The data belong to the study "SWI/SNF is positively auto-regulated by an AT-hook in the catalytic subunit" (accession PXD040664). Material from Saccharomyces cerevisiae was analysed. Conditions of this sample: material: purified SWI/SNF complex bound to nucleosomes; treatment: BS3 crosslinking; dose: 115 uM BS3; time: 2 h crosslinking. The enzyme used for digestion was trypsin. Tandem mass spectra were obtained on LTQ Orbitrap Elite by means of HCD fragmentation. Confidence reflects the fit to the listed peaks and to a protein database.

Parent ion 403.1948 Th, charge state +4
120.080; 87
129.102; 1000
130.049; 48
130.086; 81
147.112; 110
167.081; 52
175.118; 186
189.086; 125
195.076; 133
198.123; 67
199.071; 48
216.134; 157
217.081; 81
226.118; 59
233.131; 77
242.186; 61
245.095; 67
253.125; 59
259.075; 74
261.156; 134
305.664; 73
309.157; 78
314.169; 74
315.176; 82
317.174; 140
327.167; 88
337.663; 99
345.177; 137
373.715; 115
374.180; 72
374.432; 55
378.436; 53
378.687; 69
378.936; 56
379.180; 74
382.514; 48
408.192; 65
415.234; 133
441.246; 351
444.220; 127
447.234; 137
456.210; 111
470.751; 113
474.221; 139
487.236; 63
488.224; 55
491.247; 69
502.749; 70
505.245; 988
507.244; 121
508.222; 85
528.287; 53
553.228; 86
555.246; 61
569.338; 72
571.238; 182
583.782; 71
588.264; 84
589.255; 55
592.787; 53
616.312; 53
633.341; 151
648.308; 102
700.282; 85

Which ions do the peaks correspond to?
147.112 (y1); 261.156 (y2); 408.192 (y3); 505.245 (y4); 253.125 (y4(2+)); 633.341 (y5); 317.174 (y5(2+)); 373.715 (y6(2+)); 447.234 (y7(2+)); 216.134 (b2); 345.177 (b3); 474.221 (b4); 588.264 (b5); 129.102 (y1-18); 130.086 (y1-17); 441.246 (y4-64); 487.236 (y4-18); 569.338 (y5-64); 616.312 (y5-17); 415.234 (y7-64(2+)); 502.749 (y8-18(2+)); 198.123 (b2-18); 327.167 (b3-18); 456.210 (b4-18); 571.238 (b5-17); 700.282 (b6-17); 592.787 (b10-18(2+)); 189.086 (int. SE-28); 199.071 (int. SE-18); 217.081 (int. SE); 242.186 (int. IK); 245.095 (int. PM(+15.99))

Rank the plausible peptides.
KSEENEM(+15.99)IKPM(+15.99)NK
Reliability: confident, 99%

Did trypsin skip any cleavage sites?
Number missed: 1, directly after K1.

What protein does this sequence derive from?
SWI/SNF global transcription activator complex subunit SWP82 (SWP82, P43554), residues 398 to 410.